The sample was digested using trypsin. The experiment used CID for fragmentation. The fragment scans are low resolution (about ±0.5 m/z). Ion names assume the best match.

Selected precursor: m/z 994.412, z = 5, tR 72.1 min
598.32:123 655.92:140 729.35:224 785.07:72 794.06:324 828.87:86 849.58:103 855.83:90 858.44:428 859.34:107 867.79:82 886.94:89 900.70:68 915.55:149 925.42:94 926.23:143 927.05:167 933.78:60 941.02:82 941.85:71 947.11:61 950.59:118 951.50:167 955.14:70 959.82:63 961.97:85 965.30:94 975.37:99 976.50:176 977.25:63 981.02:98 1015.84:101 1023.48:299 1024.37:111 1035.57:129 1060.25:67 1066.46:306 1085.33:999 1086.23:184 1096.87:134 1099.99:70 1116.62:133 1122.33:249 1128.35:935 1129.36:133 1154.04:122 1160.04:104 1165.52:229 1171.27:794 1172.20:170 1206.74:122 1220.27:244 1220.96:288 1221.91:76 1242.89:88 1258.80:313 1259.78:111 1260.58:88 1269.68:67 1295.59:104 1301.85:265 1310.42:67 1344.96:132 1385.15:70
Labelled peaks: 598.32 [b9++] | 655.92 [b10++] | 729.35 [b11++] | 794.06 [b12++] | 858.44 [b13++] | 886.94 [b14++] | 925.42 [y14++] | 926.23 [y21+++] | 975.37 [y7] | 1035.57 [y16++] | 1066.46 [b8] | 1085.33 [y25+++] | 1096.87 [b17++] | 1099.99 [y17++] | 1128.35 [y26+++] | 1171.27 [y27+++] | 1242.89 [y19++ or b19++] | 1258.80 [y29+++] | 1301.85 [y30+++] | 1310.42 [b10]
Putative peptide: KQVHEEWEEDFEEGQEYYEREEGYDEGEEEWEEIYHER
How sure: probable
PTMs: none; Formula: C217H291N53O83; Matched intensity: 52%; Bond coverage: 12 of 37; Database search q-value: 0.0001; Neutral mass: 4967.024 Da